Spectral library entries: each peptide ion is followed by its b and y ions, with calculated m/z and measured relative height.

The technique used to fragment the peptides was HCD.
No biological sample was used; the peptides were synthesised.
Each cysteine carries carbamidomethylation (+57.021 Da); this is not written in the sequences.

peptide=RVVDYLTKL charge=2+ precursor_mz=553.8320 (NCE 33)
746.420/10000 = b6+
847.467/8799 = b7+
470.272/8398 = b4+
633.336/7202 = b5+
260.197/5898 = y2+
361.245/2000 = y3+
424.237/900 = b7++
637.392/800 = y5+
975.562/700 = b8+
488.285/500 = b8++
355.245/400 = b3+
132.102/300 = y1+
256.177/200 = b2+
474.329/200 = y4+

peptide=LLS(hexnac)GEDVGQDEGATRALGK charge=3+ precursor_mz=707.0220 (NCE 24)
227.175/10000 = b2+
801.890/7402 = y16++
946.945/4600 = y17++
708.857/1899 = y14++
601.810/1801 = y12++
651.344/1801 = y13++
1301.681/1500 = y13+
1202.612/700 = y12+

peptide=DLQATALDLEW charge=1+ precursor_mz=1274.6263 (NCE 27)
600.299/10000 = b6+
713.383/8682 = b7+
828.410/8115 = b8+
428.214/5659 = b4+
941.494/5283 = b9+
529.262/5093 = b5+
357.177/4150 = b3+
1070.536/2642 = b10+
229.118/1321 = b2+
562.251/566 = y4+
675.335/566 = y5+
746.372/566 = y6+

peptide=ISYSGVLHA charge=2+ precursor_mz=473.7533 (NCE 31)
227.114/10000 = y2+
833.415/4800 = y8+
583.320/4399 = y6+
340.198/3899 = y3+
201.123/3799 = b2+
746.383/3501 = y7+
496.288/2400 = y5+
439.266/400 = y4+
373.695/300 = y7++
607.309/300 = b6+

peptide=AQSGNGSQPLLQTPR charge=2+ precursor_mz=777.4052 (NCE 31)
824.499/10000 = y7+
1354.707/2400 = y13+
1096.611/2200 = y10+
200.103/2100 = b2+
272.172/2000 = y2+
501.278/1801 = y4+
373.219/1600 = y3+
952.557/1500 = y8+
614.362/1300 = y5+
1039.589/1100 = y9+
1267.675/900 = y12+
1210.654/700 = y11+
175.119/500 = y1+
287.135/500 = b3+
727.446/400 = y6+
458.199/300 = b5+
602.253/300 = b7+
412.753/200 = y7++
730.311/200 = b8+

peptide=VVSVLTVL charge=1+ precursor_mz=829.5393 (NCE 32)
286.176/10000 = b3+
199.144/7461 = b2+
385.245/6191 = b4+
498.329/2698 = b5+
599.376/2380 = b6+
231.170/2063 = y2+
332.218/1428 = y3+

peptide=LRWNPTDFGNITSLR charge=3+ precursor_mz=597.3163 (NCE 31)
476.283/10000 = y4+
570.315/8599 = b4+
760.431/6602 = y7+
883.442/5601 = b7+
1022.527/4099 = y9+
589.367/3000 = y5+
703.410/3000 = y6+
907.500/2600 = y8+
375.235/2300 = y3+
1201.575/1700 = b10+
1087.532/1400 = b9+
175.119/1200 = y1+
384.711/800 = b6++
442.225/800 = b7++
544.270/700 = b9++
768.415/700 = b6+
270.192/600 = b2+
334.187/400 = b5++
610.817/400 = y11++
657.833/400 = b11++
1030.510/400 = b8+
1123.574/300 = y10+

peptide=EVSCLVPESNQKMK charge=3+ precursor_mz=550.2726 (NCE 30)
481.242/10000 = y8++
961.477/5298 = y8+
530.776/2000 = y9++
735.382/900 = y6+
229.118/700 = b2+
710.850/700 = y12++
147.113/600 = y1+
587.318/600 = y10++
864.424/500 = y7+
589.265/400 = b5+
667.334/400 = y11++
1060.546/400 = y9+
278.153/300 = y2+
368.195/300 = y6++
476.181/300 = b4+
406.248/200 = y3+
648.350/200 = y5+
432.716/100 = y7++
534.307/100 = y4+

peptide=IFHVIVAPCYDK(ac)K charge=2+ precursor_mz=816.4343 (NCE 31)
398.219/10000 = b3+
852.392/7998 = y6+
1135.582/5801 = y9+
497.287/5098 = b4+
923.429/4900 = y7+
1022.498/3701 = y8+
1234.650/3000 = y10+
686.358/2800 = y11++
317.218/2300 = y2+
610.371/2300 = b5+
147.113/2100 = y1+
432.245/1100 = y3+
595.309/1100 = y4+
709.440/1100 = b6+

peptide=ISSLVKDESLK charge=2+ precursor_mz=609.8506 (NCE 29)
818.462/10000 = y7+
409.735/2100 = y7++
1018.578/1899 = y9+
201.123/1700 = b2+
509.793/1600 = y9++
1105.610/1200 = y10+
476.271/1100 = y4+
553.309/600 = y10++
147.113/500 = y1+
401.239/200 = b4+
260.197/100 = y2+

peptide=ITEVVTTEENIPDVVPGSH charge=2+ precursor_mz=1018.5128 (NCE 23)
397.183/10000 = y4+
807.400/7300 = y8+
1229.626/3601 = b11+
496.251/2200 = y5+
443.250/1500 = b4+
1494.707/1500 = y14+
542.318/1100 = b5+
1116.542/1100 = b10+
1163.569/1100 = y11+
1393.659/1000 = y13+
1034.526/900 = y10+
1292.612/900 = y12+
344.182/800 = b3+
920.484/700 = y9+
1002.499/500 = b9+
1593.776/500 = y15+
1639.843/500 = b15+
643.366/400 = b6+
873.456/400 = b8+
156.077/300 = y1+
595.320/300 = y6+
215.139/200 = b2+
243.109/200 = y2+
300.130/200 = y3+
710.347/200 = y7+
744.414/200 = b7+
1540.774/200 = b14+